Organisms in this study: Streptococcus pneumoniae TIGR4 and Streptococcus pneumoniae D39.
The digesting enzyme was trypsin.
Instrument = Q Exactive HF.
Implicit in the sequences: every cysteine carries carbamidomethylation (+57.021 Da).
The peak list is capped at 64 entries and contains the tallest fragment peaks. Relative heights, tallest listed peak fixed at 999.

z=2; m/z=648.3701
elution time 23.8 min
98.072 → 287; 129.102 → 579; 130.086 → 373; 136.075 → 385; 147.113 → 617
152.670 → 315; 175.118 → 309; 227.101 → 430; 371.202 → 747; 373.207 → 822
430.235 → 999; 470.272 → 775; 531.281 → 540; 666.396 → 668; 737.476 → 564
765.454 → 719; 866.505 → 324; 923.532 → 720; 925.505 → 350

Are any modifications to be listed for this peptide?
No.

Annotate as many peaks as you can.
147.113 is y1 +K, 373.207 is y3 +PE, 430.235 is y4 +G, 531.281 is y5 +T, 371.202 is b3 +RVD, 470.272 is b4 +V, 666.396 is b6 +PV, 765.454 is b7 +V, 866.505 is b8 +T, 923.532 is b9 +G, 129.102 is y1-H2O, 130.086 is y1-NH3, 227.101 is int(PE)

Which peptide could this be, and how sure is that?
RVDVPVVTGPEK [very high]

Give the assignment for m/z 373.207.
Ion: y3. m/z: 373.207. Corresponds to the last 3 residues (PEK), charge 1+.

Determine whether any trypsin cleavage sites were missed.
1: after R1.

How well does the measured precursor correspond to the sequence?
Expected m/z 648.3695; deviation +0.9 ppm.